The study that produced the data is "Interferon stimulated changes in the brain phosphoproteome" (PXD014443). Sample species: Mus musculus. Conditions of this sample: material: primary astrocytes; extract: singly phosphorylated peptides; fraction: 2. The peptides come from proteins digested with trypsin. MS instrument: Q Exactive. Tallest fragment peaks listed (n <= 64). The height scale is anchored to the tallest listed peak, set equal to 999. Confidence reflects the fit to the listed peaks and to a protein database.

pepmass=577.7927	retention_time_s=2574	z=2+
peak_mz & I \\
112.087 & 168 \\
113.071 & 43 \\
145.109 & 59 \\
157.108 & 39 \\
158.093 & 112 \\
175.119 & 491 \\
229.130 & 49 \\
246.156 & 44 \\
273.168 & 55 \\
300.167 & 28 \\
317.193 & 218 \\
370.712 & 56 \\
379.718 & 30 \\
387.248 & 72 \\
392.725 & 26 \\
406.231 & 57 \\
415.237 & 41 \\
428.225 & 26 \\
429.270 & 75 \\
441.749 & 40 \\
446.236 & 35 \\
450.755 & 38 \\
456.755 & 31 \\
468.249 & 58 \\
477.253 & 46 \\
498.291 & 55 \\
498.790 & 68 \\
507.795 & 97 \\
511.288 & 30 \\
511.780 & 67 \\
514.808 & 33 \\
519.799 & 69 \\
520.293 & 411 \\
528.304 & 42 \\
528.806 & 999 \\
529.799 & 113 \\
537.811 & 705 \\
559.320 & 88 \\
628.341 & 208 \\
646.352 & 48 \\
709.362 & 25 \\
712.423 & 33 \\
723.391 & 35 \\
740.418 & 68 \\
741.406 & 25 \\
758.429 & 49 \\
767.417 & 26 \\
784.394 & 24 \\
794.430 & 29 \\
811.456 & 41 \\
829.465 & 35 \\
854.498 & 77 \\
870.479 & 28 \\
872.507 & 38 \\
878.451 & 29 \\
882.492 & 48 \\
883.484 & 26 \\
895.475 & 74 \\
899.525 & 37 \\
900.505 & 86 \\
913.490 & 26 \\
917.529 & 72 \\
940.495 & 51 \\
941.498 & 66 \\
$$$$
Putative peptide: (+144.10)-QRS(+79.97)LEAAR (confidence 99%)
Mods: an iTRAQ 4-plex tag on the N-terminus and phosphorylation on S3; Calculated monoisotopic mass: 1153.5727 Da; Precursor error: -1.6 ppm; Share of listed intensity explained: 51%; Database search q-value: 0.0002; Measured neutral mass: 1153.571 Da; Order not fixed by the main ion series: none
Annotated peaks: 175.12 = y1+ | 246.16 = y2+ | 317.19 = y3+ | 446.24 = y4+ | 559.32 = y5+ | 273.17 = b1+ | 429.27 = b2+ | 157.11 = y1-H2O+ | 158.09 = y1-NH3+ | 229.13 = y2-NH3+ | 300.17 = y3-NH3+ | 428.23 = y4-H2O+ | 628.34 = y6-H3PO4+ | 392.73 = y7-H3PO4++ | 498.29 = b3-H3PO4+ | 740.42 = b5-H3PO4+ | 370.71 = b5-H3PO4++ | 811.46 = b6-H3PO4+ | 406.23 = b6-H3PO4++ | 882.49 = b7-H3PO4+ | 441.75 = b7-H3PO4++ | 528.81 = precursor-H3PO4++ | 112.09 = immonium R-NH3 | 145.11 = whole tag